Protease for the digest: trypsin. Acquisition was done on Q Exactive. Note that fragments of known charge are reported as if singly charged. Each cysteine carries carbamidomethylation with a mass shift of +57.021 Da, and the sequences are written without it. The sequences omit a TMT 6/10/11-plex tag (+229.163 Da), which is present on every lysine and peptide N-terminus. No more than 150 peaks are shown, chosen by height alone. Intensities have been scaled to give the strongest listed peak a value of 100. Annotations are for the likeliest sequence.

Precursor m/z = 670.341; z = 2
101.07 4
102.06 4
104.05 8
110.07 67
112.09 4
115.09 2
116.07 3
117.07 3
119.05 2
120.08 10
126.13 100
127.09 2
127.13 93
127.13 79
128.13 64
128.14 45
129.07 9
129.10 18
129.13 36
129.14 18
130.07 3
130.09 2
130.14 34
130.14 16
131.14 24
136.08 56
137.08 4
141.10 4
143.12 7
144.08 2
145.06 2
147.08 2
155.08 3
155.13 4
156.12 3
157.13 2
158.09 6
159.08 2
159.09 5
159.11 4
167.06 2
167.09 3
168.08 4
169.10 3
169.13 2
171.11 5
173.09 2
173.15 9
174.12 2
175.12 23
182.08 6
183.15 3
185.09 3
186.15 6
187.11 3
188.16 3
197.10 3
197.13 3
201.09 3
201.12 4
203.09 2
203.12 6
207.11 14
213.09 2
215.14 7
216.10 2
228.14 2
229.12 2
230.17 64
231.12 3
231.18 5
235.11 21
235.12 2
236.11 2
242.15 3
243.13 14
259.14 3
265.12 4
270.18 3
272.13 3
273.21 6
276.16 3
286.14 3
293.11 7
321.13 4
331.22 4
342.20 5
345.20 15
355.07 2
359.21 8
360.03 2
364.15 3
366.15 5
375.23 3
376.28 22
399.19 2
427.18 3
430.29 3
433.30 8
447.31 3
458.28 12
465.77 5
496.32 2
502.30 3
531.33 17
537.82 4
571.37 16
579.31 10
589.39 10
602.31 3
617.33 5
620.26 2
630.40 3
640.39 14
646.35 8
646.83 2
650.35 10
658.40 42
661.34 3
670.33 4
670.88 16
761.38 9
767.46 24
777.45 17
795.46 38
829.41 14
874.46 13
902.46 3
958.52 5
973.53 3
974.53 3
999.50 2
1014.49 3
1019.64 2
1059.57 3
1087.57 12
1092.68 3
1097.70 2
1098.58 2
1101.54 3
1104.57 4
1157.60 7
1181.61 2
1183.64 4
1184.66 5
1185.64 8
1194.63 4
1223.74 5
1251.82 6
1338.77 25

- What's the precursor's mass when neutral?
  Multiplying (m/z − 1.00728) by 2 gives a neutral mass of 1338.667 Da.

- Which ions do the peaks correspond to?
  102.06 imm. E; 110.07 imm. H; 126.13 tag reporter; 127.13 tag reporter; 127.13 tag reporter; 128.13 tag reporter; 128.14 tag reporter; 129.13 tag reporter; 129.14 tag reporter; 130.14 tag reporter; 130.14 tag reporter; 131.14 tag reporter; 136.08 imm. Y; 137.08 imm. Y isotope; 182.08 y1; 230.17 tag ion; 231.18 tag ion isotope; 235.11 y2-H2O; 236.11 y2-H2O isotope; 331.22 a1; 359.21 b1; 364.15 y3-H2O; 430.29 a2; 458.28 b2; 571.37 b3; 630.40 a4; 640.39 b4-H2O; 658.40 b4; 661.34 parent-H2O^2; 767.46 a5; 777.45 b5-H2O; 795.46 b5; 958.52 b6; 1059.57 a7; 1087.57 b7

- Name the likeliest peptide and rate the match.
  EVLSHYEAY
Certainty: secure, 99%

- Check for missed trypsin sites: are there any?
  None present.